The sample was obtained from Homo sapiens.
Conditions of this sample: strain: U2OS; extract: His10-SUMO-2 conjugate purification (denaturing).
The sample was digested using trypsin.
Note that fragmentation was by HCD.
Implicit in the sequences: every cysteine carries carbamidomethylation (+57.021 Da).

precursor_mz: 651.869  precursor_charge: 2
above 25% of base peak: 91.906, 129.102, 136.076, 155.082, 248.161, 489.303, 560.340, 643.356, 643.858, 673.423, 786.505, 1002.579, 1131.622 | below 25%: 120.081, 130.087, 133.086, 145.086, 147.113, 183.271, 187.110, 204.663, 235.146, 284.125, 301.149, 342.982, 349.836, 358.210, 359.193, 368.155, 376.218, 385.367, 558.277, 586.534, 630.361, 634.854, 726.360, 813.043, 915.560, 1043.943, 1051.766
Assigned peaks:
y1-18 129.102
y1-17 130.087
y1 147.113
y2 248.161
b2-17 284.125
b2 301.149
y3-18 358.210
y3-17 359.193
y3 376.218
y4 489.303
y5 560.340
parent-17^2+ 643.356
parent-17^2+ isotope 643.858
y6 673.423
b6-17 726.360
y7 786.505
y8 915.560
y9 1002.579
y10 1131.622
Potential peptides:
1) [Carbamyl]-KESELLALQTK: firm, 99%
Modifications: carbamylation on the N-terminus | Chemical formula: C56H99N15O20 | Theoretical neutral mass: 1301.7191 Da | Cleavages seen: 10 of 10 | Protein: ERC protein 2 (ERC2, O15083) | Protein positions: 446-456 | Species: Homo sapiens | Measured neutral mass: 1301.723 Da